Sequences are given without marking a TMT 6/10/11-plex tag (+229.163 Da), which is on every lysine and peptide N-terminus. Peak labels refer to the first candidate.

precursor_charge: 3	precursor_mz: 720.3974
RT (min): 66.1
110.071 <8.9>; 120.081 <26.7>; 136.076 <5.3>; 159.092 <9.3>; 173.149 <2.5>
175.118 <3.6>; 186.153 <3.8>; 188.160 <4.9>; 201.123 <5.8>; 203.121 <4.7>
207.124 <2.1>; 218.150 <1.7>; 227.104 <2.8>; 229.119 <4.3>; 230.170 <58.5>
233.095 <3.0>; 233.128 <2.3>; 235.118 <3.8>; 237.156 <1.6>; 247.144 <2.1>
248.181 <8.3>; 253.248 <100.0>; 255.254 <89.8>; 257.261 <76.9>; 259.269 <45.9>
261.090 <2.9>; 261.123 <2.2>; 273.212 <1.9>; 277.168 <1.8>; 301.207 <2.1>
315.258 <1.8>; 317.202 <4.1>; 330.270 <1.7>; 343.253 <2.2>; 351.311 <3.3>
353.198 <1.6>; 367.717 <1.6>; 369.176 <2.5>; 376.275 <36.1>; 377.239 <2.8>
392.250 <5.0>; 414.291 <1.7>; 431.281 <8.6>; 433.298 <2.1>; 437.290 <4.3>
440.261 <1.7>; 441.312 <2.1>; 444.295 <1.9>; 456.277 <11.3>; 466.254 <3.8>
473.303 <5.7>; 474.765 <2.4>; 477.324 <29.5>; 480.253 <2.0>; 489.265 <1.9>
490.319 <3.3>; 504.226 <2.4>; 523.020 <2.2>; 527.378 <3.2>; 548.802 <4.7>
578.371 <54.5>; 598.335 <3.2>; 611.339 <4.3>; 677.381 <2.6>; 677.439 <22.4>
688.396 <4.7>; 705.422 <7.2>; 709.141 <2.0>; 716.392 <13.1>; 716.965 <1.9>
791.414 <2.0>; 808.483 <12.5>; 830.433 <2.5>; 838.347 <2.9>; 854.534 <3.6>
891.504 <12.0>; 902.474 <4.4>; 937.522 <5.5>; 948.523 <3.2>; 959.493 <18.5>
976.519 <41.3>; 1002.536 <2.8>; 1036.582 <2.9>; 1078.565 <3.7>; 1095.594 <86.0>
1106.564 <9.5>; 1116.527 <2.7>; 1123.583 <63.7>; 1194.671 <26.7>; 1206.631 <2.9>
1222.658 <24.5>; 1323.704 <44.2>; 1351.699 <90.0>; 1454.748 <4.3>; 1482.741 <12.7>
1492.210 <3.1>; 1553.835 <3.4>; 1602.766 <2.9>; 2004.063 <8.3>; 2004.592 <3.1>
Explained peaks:
mz,ion
376.275,y1
477.324,y2
578.371,y3
677.439,y4
808.483,y5
937.522,y6
1036.582,y7
317.202,b1
473.303,b2
237.156,b2^2+
976.519,b6
1123.583,b7
1222.658,b8
1351.699,b9
1482.741,b10
791.414,b11^2+
456.277,b2-NH3
277.168,b3-NH3^2+
716.392,b4-NH3
902.474,b5-NH3
959.493,b6-NH3
480.253,b6-NH3^2+
1106.564,b7-NH3
948.523,a6
1095.594,a7
1323.704,a9
1454.748,a10
201.123,internal VT
229.119,internal VE
233.095,internal EM-CO
233.128,internal PY-CO
247.144,internal FV
261.090,internal EM
261.123,internal PY
504.226,internal PYWG
120.081,Imm-F
136.076,Imm-Y
159.092,Imm-W
230.170,whole tag
Candidates:
1) SRPYWGFVEMVTTK	0.99
Molecular formula: C95[13C]8H157N21[15N]2O25S | Calculated mass: 2158.1651 Da | Precursor mass error: +2.4 ppm | Bond coverage: 10 of 13 | Order not shown by the fragments: P3-G6

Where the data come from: The sample comes from Lathyrus oleraceus subsp. oleraceus. Recorded for this sample: material: seed protein isolate. The peptides come from proteins digested with trypsin. Measured on Q Exactive.